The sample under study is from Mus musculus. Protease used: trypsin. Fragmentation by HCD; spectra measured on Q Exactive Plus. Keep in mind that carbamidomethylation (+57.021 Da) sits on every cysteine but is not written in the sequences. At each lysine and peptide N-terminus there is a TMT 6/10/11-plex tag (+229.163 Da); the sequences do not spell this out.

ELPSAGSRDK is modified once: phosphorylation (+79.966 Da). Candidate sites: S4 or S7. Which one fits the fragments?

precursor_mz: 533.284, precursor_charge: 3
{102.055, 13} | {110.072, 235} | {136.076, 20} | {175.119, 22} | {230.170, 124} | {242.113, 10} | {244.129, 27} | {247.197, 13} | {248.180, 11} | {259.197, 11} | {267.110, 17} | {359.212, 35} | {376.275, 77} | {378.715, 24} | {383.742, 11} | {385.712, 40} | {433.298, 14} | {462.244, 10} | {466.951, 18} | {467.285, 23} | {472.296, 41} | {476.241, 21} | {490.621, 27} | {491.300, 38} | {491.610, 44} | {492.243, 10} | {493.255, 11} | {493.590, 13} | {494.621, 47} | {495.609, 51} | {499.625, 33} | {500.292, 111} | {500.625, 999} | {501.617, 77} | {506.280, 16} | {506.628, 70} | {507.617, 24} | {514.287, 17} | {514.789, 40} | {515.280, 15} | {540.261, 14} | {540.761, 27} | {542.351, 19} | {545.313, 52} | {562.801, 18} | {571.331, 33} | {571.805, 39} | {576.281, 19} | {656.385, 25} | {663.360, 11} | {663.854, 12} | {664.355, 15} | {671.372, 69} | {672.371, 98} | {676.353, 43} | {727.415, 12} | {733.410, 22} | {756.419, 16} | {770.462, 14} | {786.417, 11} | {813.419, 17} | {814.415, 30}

S7 bears the modification, and the peptide is ELPSAGS[Phospho]RDK. The signal assigned to b4 at 656.385, b5 at 727.415 and y4 at 814.415 is compatible with S7 and not with S4.

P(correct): 98%
Assigned peaks: immonium E (102.06) | intact tag (230.17) | b1 (359.21) | y1 (376.28) | b2 (472.30) | y2 (491.30) | precursor-H3PO4+++ (500.63) | y8-H3PO4++ (514.79) | b9-H3PO4++ (562.80) | y9-H3PO4++ (571.33) | b4 (656.39) | b5 (727.42) | y4 (814.42)